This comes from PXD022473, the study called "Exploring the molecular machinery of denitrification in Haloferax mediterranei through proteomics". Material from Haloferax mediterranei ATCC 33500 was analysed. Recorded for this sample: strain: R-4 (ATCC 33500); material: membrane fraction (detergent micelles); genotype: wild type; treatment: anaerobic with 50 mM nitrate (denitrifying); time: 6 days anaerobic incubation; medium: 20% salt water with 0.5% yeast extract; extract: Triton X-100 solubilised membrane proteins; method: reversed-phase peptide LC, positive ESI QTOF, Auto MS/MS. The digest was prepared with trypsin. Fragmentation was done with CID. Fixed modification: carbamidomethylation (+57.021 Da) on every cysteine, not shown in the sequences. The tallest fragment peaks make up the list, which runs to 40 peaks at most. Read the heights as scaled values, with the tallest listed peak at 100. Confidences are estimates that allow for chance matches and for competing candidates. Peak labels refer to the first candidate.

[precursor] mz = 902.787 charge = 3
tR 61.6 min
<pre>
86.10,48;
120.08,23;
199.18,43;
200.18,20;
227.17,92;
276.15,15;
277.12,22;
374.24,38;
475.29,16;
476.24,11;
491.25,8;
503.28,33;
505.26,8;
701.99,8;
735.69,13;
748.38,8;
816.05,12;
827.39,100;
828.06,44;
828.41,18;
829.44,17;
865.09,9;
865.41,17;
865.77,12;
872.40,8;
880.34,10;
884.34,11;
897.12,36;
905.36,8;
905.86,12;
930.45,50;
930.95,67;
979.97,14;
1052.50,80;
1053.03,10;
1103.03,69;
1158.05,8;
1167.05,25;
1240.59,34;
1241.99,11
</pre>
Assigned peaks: y2 +EK at 276.15 | y4 +AE at 476.24 | y15^2+ at 930.45 | y16^2+ +V at 979.97 | y20^2+ at 1167.05 | y21^2+ +F at 1240.59 | y21^3+ at 827.39 | b2 +LL at 227.17 | b3 +F at 374.24 | b4 +E at 503.28 | b7 +TGS at 748.38 | y7-H2O at 872.40 | y20-H2O^2+ at 1158.05 | b8-H2O at 829.44 | a2 at 199.18 | a4 at 475.29 | p-NH3^3+ at 897.12 | internal-FE at 277.12 | internal-LFET at 491.25 | Imm-L/I at 86.10 | Imm-F at 120.08 | y15^2+ 13C at 930.95
Assignment: LLFETGSVPEHVIEQHREEAEEK - 90%
Modifications: none | Calculated mass: 2705.3297 Da | Organism: Haloferax mediterranei | Measured neutral mass: 2705.339 Da